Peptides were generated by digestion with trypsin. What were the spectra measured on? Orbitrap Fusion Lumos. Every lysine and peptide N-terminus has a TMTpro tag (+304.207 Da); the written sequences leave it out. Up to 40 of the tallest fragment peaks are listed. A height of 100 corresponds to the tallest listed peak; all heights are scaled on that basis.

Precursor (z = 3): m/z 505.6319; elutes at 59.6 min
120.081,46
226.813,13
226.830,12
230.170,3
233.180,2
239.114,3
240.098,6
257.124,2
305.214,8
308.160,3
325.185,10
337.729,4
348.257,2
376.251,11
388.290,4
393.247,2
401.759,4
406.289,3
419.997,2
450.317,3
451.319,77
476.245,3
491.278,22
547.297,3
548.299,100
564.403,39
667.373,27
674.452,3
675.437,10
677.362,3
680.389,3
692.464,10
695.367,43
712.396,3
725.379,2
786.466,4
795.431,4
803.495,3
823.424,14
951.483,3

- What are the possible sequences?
  * ADGFQQLK (very strong)

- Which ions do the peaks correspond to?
  y1 (451.319); y2 (564.403); y3 (692.464); b1 (376.251); b2 (491.278); b3 (548.299); b4 (695.367); b5 (823.424); b6 (951.483); y3-H2O (674.452); y3-NH3 (675.437); y4-NH3 (803.495); b4-H2O (677.362); a1 (348.257); a4 (667.373); a5 (795.431); QQ internal (257.124); imm F (120.081); whole tag (305.214)

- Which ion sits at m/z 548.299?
  For m/z 548.299, the assignment is b3: the first 3 residues (ADG), charge 1+.